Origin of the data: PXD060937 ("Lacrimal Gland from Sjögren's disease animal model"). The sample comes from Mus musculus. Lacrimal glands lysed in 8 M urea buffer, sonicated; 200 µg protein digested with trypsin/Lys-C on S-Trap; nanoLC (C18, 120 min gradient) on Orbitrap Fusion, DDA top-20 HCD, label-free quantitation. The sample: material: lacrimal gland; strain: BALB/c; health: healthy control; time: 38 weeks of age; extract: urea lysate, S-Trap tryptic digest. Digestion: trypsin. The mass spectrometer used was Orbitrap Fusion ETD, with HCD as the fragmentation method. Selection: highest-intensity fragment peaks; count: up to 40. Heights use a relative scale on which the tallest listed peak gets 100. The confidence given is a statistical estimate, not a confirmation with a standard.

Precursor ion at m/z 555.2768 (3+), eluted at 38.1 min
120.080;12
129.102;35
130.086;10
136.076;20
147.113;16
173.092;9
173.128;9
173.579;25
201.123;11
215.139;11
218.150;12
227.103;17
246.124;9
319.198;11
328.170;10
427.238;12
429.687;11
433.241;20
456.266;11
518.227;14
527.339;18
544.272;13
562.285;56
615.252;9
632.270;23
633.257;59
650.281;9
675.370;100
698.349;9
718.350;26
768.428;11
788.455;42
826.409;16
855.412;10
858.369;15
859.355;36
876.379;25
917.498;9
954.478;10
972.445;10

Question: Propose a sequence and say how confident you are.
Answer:
#1 QYKDDPEILENTAK (confidence 99%)

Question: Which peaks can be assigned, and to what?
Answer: y1 (147.113), y2 (218.150), y3 (319.198), y4 (433.241), y5 (562.285), y6 (675.370), y7 (788.455), y8 (917.498), b5 (650.281), b7 (876.379), y1-H2O (129.102), y1-NH3 (130.086), y2-NH3 (201.123), y5-H2O (544.272), b4-NH3 (518.227), b5-H2O (632.270), b5-NH3 (633.257), b7-H2O (858.369), b7-NH3 (859.355), b7-H2O 2+ (429.687), b8-NH3 (972.445), int(TA) (173.092), int(PE) (227.103), imm. Y (136.076)

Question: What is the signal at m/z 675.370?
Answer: The ion y6 gives the peak at m/z 675.370; it corresponds to the last 6 residues (LENTAK), charge 1+.

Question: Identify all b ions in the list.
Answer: b5 and b7.

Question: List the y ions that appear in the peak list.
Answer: y1, y2, y3, y4, y5, y6, y7 and y8.